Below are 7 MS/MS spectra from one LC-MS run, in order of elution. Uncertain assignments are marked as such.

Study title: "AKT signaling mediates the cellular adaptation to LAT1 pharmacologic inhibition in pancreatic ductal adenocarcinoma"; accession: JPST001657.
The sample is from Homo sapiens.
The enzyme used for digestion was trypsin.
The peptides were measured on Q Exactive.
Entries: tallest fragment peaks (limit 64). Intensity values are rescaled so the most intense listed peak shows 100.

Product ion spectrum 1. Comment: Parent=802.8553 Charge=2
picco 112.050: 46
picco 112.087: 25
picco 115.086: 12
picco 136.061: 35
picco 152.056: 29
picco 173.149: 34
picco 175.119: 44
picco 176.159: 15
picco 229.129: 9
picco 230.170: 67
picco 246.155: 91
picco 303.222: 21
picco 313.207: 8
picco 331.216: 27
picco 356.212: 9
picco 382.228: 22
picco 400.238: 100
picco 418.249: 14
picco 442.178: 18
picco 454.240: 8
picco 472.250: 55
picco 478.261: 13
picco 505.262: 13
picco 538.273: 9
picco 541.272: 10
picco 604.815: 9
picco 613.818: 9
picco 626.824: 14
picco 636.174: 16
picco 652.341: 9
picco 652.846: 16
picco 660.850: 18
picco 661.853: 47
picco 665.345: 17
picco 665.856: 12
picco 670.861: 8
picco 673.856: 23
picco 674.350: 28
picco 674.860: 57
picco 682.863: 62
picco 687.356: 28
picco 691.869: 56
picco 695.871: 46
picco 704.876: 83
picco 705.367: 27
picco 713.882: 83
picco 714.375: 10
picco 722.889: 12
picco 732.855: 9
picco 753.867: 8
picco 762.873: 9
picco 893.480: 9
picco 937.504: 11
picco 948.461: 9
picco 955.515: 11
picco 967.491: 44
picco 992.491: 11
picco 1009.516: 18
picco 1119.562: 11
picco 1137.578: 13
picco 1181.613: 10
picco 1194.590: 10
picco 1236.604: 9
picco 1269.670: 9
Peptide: [+229.1629]-TS[+79.9663]PGGRTS[+79.9663]PEAR
Est. probability: 0.85
Other possibilities: [+229.1629]-TSPGGRT[+79.9663]S[+79.9663]PEAR 0.05
Modifications: a TMT 6/10/11-plex tag on the N-terminus, phosphorylation on S2 and phosphorylation on S8 | Elemental formula: C56[13C]4H104N19[15N]O27P2 | Explained intensity: 31% | Protein's organism: Homo sapiens
Fragment assignments (first sequence): 175.12 (y1), 246.16 (y2), 472.25 (y4), 331.22 (b1), 229.13 (y2-17), 454.24 (y4-18), 541.27 (y5-98), 1009.52 (y10-98), 505.26 (y10-98^2+), 400.24 (b2-98), 948.46 (b7-18), 303.22 (a1), 753.87 (precursor-98^2+), 112.09 (imm R-17), 230.17 (cleaved tag)

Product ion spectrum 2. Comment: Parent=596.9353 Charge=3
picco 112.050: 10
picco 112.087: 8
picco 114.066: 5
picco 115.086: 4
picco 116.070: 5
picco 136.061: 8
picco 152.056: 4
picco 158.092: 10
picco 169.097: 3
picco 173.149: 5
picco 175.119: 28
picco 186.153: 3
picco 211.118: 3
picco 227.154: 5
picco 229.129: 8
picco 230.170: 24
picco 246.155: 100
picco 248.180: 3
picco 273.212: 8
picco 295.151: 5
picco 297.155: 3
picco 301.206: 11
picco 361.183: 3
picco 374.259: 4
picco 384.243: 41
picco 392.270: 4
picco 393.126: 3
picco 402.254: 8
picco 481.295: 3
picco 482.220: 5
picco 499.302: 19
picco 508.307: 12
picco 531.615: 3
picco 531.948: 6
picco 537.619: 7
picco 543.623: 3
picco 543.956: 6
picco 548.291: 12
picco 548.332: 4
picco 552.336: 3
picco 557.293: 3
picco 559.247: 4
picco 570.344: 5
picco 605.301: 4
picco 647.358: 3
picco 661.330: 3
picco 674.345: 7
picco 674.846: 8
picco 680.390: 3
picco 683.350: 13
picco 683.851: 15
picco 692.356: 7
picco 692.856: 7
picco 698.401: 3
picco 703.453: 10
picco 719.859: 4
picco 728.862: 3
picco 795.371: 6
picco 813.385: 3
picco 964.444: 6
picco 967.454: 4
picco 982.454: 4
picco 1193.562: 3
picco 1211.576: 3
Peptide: [+229.1629]-AT[+79.9663]PAQT[+79.9663]PRSEDAR
Est. probability: 0.80
Other possibilities: [+229.1629]-AT[+79.9663]PAQTPRS[+79.9663]EDAR 0.10; [+229.1629]-ATPAQT[+79.9663]PRS[+79.9663]EDAR 0.10
Protein's organism: Homo sapiens
Fragment assignments (first sequence): 175.12 (y1), 246.16 (y2), 361.18 (y3), 301.21 (b1), 482.22 (b2), 158.09 (y1-17), 229.13 (y2-17), 559.25 (y5-18), 813.39 (y7-17), 605.30 (y11-98^2+), 384.24 (b2-98), 481.30 (b3-98), 552.34 (b4-98), 680.39 (b5-98), 273.21 (a1), 169.10 (internal PA), 297.16 (internal PAQ), 112.09 (imm R-17), 230.17 (cleaved tag)

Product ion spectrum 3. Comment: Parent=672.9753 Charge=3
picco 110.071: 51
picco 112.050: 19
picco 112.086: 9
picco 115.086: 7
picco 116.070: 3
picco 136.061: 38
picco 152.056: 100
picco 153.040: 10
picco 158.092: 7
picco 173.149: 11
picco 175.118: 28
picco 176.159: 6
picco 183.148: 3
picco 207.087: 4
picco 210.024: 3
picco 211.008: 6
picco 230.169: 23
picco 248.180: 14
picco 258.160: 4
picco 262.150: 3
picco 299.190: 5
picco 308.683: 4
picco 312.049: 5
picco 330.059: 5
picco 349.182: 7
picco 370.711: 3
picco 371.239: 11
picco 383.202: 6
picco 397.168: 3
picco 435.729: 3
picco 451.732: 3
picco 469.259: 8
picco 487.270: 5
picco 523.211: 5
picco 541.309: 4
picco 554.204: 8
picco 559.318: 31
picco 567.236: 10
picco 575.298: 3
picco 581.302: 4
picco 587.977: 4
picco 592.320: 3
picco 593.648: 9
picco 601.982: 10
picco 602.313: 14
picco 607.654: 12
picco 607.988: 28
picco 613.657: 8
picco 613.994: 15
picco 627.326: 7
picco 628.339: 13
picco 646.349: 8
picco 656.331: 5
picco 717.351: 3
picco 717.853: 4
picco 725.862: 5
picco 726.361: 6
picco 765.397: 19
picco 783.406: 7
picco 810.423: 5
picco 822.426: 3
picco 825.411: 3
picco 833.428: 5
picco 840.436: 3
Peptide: [+229.1629]-EREPEAAS[+79.9663]SRGS[+79.9663]PVR
Est. probability: 0.60
Other possibilities: [+229.1629]-EREPEAAS[+79.9663]S[+79.9663]RGSPVR 0.20; [+229.1629]-EREPEAASS[+79.9663]RGS[+79.9663]PVR 0.15
Protein's organism: Homo sapiens
Fragment assignments (first sequence): 175.12 (y1), 371.24 (y3), 258.16 (b2^2+), 435.73 (b5^2+), 158.09 (y1-17), 370.71 (y7-98^2+), 627.33 (b3-17), 112.09 (imm R-17), 230.17 (cleaved tag)

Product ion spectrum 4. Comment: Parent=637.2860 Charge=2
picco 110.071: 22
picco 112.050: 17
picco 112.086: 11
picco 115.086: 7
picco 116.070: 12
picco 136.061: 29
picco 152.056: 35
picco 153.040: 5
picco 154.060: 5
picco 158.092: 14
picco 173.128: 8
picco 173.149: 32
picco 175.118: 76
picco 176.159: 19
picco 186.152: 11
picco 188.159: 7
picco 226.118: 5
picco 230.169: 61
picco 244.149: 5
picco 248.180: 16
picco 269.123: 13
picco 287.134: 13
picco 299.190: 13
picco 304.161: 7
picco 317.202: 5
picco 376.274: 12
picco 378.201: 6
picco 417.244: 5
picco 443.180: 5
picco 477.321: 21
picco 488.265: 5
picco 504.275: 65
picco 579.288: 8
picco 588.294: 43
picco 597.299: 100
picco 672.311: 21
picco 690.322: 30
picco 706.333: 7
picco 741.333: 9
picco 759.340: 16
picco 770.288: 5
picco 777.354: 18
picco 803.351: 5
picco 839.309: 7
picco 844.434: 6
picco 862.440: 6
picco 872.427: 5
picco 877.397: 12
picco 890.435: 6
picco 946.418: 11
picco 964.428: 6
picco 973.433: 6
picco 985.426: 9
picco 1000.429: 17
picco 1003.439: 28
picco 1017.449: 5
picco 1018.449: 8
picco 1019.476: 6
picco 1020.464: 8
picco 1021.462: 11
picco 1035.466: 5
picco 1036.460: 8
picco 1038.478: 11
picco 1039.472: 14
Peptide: [+229.1629]-S[+79.9663]GNSDSIER
Est. probability: 0.90
Other possibilities: [+229.1629]-SGNS[+79.9663]DSIER 0.10
Modifications: a TMT 6/10/11-plex tag on the N-terminus and phosphorylation on S1 | Elemental formula: C44[13C]4H82N14[15N]O23P | Explained intensity: 36% | Protein's organism: Homo sapiens
Fragment assignments (first sequence): 175.12 (y1), 304.16 (y2), 417.24 (y3), 504.28 (y4), 706.33 (y6), 877.40 (y8), 770.29 (b5), 158.09 (y1-17), 287.13 (y2-17), 803.35 (y7-17), 672.31 (b5-98), 759.34 (b6-98), 839.31 (b6-18), 872.43 (b7-98), 588.29 (precursor-98^2+), 112.09 (imm R-17), 230.17 (cleaved tag)

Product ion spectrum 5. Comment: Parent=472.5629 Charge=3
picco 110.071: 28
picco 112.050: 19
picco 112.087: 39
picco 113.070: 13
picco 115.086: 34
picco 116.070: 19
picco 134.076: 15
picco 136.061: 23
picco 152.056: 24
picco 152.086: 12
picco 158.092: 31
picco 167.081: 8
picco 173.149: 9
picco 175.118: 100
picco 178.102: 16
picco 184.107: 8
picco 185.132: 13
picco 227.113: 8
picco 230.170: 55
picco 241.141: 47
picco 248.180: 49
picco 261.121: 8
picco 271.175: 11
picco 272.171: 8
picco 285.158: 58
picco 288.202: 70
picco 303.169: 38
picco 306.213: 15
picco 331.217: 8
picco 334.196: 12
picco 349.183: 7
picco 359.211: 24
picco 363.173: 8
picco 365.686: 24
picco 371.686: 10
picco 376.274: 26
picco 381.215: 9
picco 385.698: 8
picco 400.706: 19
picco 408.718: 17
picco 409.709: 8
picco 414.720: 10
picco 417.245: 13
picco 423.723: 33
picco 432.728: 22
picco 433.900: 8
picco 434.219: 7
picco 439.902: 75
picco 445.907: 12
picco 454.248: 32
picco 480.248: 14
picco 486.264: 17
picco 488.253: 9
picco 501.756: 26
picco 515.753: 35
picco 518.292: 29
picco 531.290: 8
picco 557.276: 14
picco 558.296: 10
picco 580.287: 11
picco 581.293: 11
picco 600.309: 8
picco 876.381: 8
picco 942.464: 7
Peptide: [+229.1629]-EES[+79.9663]SRTEIR
Est. probability: 0.90
Other possibilities: [+229.1629]-EESS[+79.9663]RTEIR 0.05
Modifications: a TMT 6/10/11-plex tag on the N-terminus and phosphorylation on S3 | Elemental formula: C51[13C]4H96N16[15N]O24P | Explained intensity: 40% | Protein's organism: Homo sapiens
Fragment assignments (first sequence): 175.12 (y1), 288.20 (y2), 417.25 (y3), 518.29 (y4), 381.22 (y6^2+), 359.21 (b1), 488.25 (b2), 158.09 (y1-17), 271.18 (y2-17), 480.25 (y8-98^2+), 557.28 (b3-98), 400.71 (b5-98^2+), 515.75 (b7-98^2+), 331.22 (a1), 439.90 (precursor-98^3+), 112.09 (imm R-17), 230.17 (cleaved tag)

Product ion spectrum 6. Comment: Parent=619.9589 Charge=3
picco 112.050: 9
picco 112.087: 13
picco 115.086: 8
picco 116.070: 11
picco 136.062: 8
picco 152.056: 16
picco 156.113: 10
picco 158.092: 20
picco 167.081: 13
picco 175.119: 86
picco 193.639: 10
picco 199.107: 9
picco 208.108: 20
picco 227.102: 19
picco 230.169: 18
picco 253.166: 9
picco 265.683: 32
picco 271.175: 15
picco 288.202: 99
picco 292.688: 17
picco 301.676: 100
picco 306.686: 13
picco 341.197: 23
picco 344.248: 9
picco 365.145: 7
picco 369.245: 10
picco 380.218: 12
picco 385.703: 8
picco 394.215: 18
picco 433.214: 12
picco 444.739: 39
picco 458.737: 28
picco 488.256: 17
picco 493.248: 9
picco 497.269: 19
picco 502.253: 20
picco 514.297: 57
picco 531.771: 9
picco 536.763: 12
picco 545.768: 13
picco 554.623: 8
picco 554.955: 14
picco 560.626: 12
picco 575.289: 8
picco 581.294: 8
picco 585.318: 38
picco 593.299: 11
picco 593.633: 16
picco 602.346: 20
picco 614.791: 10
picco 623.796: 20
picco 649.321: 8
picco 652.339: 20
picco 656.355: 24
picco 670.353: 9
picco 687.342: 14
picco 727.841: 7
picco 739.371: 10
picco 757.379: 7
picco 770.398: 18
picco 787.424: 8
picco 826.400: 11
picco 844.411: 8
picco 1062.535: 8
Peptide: [+229.1629]-RTDANESSSS[+79.9663]PEIR
Est. probability: 0.85
Other possibilities: [+229.1629]-RTDANESSS[+79.9663]SPEIR 0.05
Modifications: a TMT 6/10/11-plex tag on the N-terminus and phosphorylation on S10 | Elemental formula: C68[13C]4H122N22[15N]O32P | Explained intensity: 61% | Protein's organism: Homo sapiens
Fragment assignments (first sequence): 175.12 (y1), 288.20 (y2), 514.30 (y4), 193.64 (b1^2+), 602.35 (b3), 301.68 (b3^2+), 787.42 (b5), 394.22 (b5^2+), 458.74 (b6^2+), 502.25 (b7^2+), 545.77 (b8^2+), 158.09 (y1-17), 271.18 (y2-17), 497.27 (y4-17), 670.35 (y6-98), 757.38 (y7-98), 844.41 (y8-98), 585.32 (b3-17), 656.36 (b4-17), 770.40 (b5-17), 385.70 (b5-17^2+), 493.25 (b7-18^2+), 536.76 (b8-18^2+), 623.80 (b10-98^2+), 199.11 (internal PE-28), 227.10 (internal PE), 112.09 (imm R-17), 230.17 (cleaved tag)

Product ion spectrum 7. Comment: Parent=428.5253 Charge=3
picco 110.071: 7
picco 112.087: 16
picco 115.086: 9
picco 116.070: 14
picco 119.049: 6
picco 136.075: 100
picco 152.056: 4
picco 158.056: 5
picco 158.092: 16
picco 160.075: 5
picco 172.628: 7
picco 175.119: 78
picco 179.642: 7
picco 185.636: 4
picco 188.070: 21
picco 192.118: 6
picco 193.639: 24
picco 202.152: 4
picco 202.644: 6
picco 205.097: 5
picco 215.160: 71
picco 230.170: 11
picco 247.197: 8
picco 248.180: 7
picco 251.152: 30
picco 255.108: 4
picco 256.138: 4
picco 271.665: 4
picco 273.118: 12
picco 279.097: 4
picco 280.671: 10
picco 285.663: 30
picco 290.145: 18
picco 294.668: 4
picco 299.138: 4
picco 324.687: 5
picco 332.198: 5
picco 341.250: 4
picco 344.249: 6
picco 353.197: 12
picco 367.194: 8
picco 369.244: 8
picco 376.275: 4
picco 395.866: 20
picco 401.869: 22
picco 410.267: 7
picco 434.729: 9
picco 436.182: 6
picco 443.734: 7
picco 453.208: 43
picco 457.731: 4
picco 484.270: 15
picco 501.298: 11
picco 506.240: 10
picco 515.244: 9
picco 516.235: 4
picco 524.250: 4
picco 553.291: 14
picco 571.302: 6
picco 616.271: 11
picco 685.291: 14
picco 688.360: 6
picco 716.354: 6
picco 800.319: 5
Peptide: [+229.1629]-RDS[+79.9663]YYDR
Est. probability: 0.98
Other possibilities: none found
Modifications: a TMT 6/10/11-plex tag on the N-terminus and phosphorylation on S3 | Elemental formula: C49[13C]4H80N14[15N]O20P | Explained intensity: 56% | Protein's organism: Homo sapiens
Fragment assignments: 175.12 (y1), 290.15 (y2), 453.21 (y3), 616.27 (y4), 193.64 (b1^2+), 501.30 (b2), 251.15 (b2^2+), 158.09 (y1-17), 273.12 (y2-17), 436.18 (y3-17), 685.29 (y5-98), 800.32 (y6-98), 484.27 (b2-17), 285.66 (b3-98^2+), 367.19 (b4-98^2+), 506.24 (b6-98^2+), 395.87 (precursor-98^3+), 279.10 (internal YD), 112.09 (imm R-17), 136.08 (imm Y), 230.17 (cleaved tag)